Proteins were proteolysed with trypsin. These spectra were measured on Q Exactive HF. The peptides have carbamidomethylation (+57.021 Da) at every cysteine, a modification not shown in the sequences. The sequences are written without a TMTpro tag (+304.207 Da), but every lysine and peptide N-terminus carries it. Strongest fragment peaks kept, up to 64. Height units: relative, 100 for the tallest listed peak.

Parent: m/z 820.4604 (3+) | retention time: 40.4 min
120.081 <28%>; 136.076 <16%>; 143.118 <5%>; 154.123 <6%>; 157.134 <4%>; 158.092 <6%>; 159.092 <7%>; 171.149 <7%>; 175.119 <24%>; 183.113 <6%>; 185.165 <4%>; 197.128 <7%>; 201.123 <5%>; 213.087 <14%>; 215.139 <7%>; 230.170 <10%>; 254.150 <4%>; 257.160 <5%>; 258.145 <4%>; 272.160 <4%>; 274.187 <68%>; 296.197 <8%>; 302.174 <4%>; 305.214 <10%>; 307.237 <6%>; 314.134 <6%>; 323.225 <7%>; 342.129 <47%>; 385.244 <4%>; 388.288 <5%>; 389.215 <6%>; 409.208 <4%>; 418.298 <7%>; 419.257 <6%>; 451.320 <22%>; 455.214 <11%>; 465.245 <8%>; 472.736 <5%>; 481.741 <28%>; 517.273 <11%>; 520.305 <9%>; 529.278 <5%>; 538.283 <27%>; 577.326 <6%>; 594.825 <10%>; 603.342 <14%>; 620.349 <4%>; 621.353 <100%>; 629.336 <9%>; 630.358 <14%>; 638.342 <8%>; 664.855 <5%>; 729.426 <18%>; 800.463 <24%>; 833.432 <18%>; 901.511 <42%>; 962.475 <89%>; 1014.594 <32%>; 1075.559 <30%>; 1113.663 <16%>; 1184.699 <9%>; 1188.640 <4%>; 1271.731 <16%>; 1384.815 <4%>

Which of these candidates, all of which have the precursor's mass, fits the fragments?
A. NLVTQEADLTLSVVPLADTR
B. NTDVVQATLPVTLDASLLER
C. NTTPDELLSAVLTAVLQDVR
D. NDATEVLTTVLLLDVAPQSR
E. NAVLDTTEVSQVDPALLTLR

The answer is C.

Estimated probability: 99%
Peak assignments: 175.119 y1, 274.187 y2, 389.215 y3, 517.273 y4, 630.358 y5, 729.426 y6, 800.463 y7, 901.511 y8, 1014.594 y9, 1113.663 y10, 1184.699 y11, 1271.731 y12, 1384.815 y13, 419.257 b1, 520.305 b2, 621.353 b3, 833.432 b5, 962.475 b6, 1075.559 b7, 1188.640 b8, 158.092 y1-NH3, 257.160 y2-NH3, 603.342 b3-H2O, 183.113 int LS-H2O, 197.128 int LT-H2O, 201.123 int LS, 213.087 int PD, 215.139 int LT, 254.150 int LSA-H2O, 258.145 int SAV, 272.160 int LSA, 314.134 int TPD, 342.129 int PDE, 385.244 int LLSA, 455.214 int PDEL, 305.214 intact tag